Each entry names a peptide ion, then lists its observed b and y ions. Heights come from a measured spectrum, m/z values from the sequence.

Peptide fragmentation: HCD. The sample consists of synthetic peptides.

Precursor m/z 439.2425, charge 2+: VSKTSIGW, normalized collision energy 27
• 187.108 [130] <b2>
• 205.097 [470] <y1>
• 262.119 [539] <y2>
• 315.203 [30] <b3>
• 375.203 [30] <y3>
• 416.250 [60] <b4>
• 462.235 [10] <y4>
• 503.282 [50] <b5>
• 563.282 [30] <y5>
• 616.366 [140] <b6>
• 673.388 [190] <b7>
• 691.377 [390] <y6>
• 778.409 [999] <y7>

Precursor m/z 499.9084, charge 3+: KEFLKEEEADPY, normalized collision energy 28
• 182.081 [290] <y1>
• 258.145 [40] <b2>
• 279.134 [539] <y2>
• 394.161 [10] <y3>
• 405.213 [30] <b3>
• 452.742 [10] <b7(2+)>
• 517.264 [50] <b8(2+)>
• 518.297 [80] <b4>
• 552.782 [180] <b9(2+)>
• 610.296 [999] <b10(2+)>
• 646.392 [20] <b5>
• 658.822 [120] <b11(2+)>
• 1104.557 [20] <b9>
• 1219.584 [10] <b10>

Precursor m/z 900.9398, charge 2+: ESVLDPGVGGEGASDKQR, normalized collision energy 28
• 175.119 [20] <y1>
• 217.082 [20] <b2>
• 303.178 [10] <y2>
• 316.150 [80] <b3>
• 429.234 [20] <b4>
• 431.272 [50] <y3>
• 544.261 [70] <b5>
• 552.276 [10] <y11(2+)>
• 580.786 [20] <y12(2+)>
• 629.313 [999] <y13(2+)>
• 633.331 [20] <y5>
• 686.826 [70] <y14(2+)>
• 743.368 [40] <y15(2+)>
• 761.390 [50] <y7>
• 792.902 [20] <y16(2+)>
• 797.404 [40] <b8>
• 836.418 [20] <y17(2+)>
• 890.433 [10] <y8>
• 947.454 [40] <y9>
• 1004.476 [200] <y10>
• 1103.544 [30] <y11>
• 1160.565 [40] <y12>
• 1257.618 [440] <y13>
• 1372.645 [80] <y14>
• 1485.729 [20] <y15>

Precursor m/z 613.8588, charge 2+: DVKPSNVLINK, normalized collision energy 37
• 147.113 [270] <y1>
• 215.103 [50] <b2>
• 261.156 [589] <y2>
• 321.166 [10] <b6(2+)>
• 343.198 [20] <b3>
• 370.701 [20] <b7(2+)>
• 374.240 [210] <y3>
• 442.764 [120] <y8(2+)>
• 487.324 [230] <y4>
• 506.811 [250] <y9(2+)>
• 586.392 [60] <y5>
• 641.325 [120] <b6>
• 700.435 [50] <y6>
• 740.394 [180] <b7>
• 787.467 [120] <y7>
• 853.478 [100] <b8>
• 884.520 [999] <y8>
• 1012.615 [80] <y9>

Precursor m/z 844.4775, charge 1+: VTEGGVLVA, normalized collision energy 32
• 189.123 [74] <y2>
• 201.123 [181] <b2>
• 302.207 [32] <y3>
• 330.166 [85] <b3>
• 387.187 [85] <b4>
• 444.209 [999] <b5>
• 543.277 [723] <b6>
• 656.361 [500] <b7>
• 755.430 [85] <b8>

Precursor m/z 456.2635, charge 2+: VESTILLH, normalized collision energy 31
• 156.077 [999] <y1>
• 229.118 [589] <b2>
• 269.161 [599] <y2>
• 316.150 [30] <b3>
• 382.245 [350] <y3>
• 495.329 [130] <y4>
• 596.377 [80] <y5>
• 683.409 [549] <y6>
• 812.451 [190] <y7>

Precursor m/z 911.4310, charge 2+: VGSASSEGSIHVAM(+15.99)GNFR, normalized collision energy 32
• 157.097 [130] <b2>
• 175.119 [170] <y1>
• 244.129 [200] <b3>
• 315.166 [80] <b4>
• 322.187 [60] <y2>
• 402.198 [50] <b5>
• 436.230 [50] <y3>
• 493.252 [340] <y4>
• 602.798 [110] <y11(2+)>
• 640.287 [190] <y5>
• 667.320 [80] <y12(2+)>
• 710.836 [240] <y13(2+)>
• 711.324 [949] <y6>
• 754.352 [280] <y14(2+)>
• 762.326 [60] <b9>
• 789.870 [120] <y15(2+)>
• 810.393 [500] <y7>
• 824.375 [60] <b17(2+)>
• 833.386 [240] <y16(2+)>
• 861.897 [360] <y17(2+)>
• 947.452 [999] <y8>
• 1012.469 [559] <b11>
• 1060.536 [210] <y9>
• 1111.538 [420] <b12>
• 1147.568 [150] <y10>
• 1182.575 [180] <b13>
• 1204.589 [440] <y11>
• 1329.610 [60] <b14>
• 1333.632 [200] <y12>
• 1420.664 [230] <y13>
• 1507.696 [210] <y14>

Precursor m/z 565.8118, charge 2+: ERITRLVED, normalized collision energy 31
• 134.045 [40] <y1>
• 263.087 [90] <y2>
• 286.151 [70] <b2>
• 328.696 [80] <b5(2+)>
• 362.156 [20] <y3>
• 385.238 [40] <b6(2+)>
• 399.235 [10] <b3>
• 434.772 [110] <b7(2+)>
• 499.293 [619] <b8(2+)>
• 500.283 [30] <b4>
• 501.291 [999] <y8(2+)>
• 631.341 [20] <y5>
• 656.384 [20] <b5>
• 732.389 [80] <y6>
• 845.473 [170] <y7>

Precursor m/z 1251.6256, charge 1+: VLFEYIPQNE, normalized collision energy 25
• 487.215 [999] <y4>
• 489.271 [40] <b4>
• 600.299 [60] <y5>
• 652.334 [200] <b5>
• 765.418 [170] <b6>
• 990.529 [10] <b8>
• 1104.572 [10] <b9>

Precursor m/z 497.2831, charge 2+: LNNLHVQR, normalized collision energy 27
• 175.119 [176] <y1>
• 228.134 [411] <b2>
• 270.156 [59] <y4(2+)>
• 303.178 [294] <y2>
• 342.177 [411] <b3>
• 383.720 [411] <y6(2+)>
• 402.246 [411] <y3>
• 440.741 [823] <y7(2+)>
• 455.261 [118] <b4>
• 539.305 [999] <y4>
• 592.320 [176] <b5>
• 652.389 [294] <y5>
• 691.389 [118] <b6>
• 766.432 [470] <y6>
• 880.475 [118] <y7>